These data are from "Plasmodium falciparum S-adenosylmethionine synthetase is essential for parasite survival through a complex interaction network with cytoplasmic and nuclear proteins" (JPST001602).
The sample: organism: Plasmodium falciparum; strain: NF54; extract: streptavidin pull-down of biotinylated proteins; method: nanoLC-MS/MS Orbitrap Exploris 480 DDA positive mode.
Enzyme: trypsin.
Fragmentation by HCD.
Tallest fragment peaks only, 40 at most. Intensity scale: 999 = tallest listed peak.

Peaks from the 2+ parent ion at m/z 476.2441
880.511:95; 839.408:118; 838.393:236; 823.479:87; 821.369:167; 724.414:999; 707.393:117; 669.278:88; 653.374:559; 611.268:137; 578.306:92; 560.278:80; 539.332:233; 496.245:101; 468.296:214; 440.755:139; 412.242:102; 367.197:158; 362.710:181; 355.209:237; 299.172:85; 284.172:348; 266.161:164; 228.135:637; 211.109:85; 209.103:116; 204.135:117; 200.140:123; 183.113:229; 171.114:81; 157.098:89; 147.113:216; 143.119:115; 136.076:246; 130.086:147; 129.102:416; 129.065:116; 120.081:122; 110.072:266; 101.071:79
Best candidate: INLDEYGK [0.99]
Modifications: none; Formula: C42H66N10O15; Calculated mass: 950.4709 Da; Precursor mass error: +2.9 ppm; Explained intensity: 35%; Backbone bonds with an ion: 7 of 7; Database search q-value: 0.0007; Measured neutral mass: 950.474 Da; Order taken from the database: none
Fragment matches: 129.102: y1-H2O, 130.086: y1-NH3, 136.076: imm Y, 147.113: y1, 200.140: a2, 204.135: y2, 211.109: b2-NH3, 228.135: b2, 367.197: y3, 496.245: y4, 611.268: y5, 821.369: y7-NH3, 838.393: y7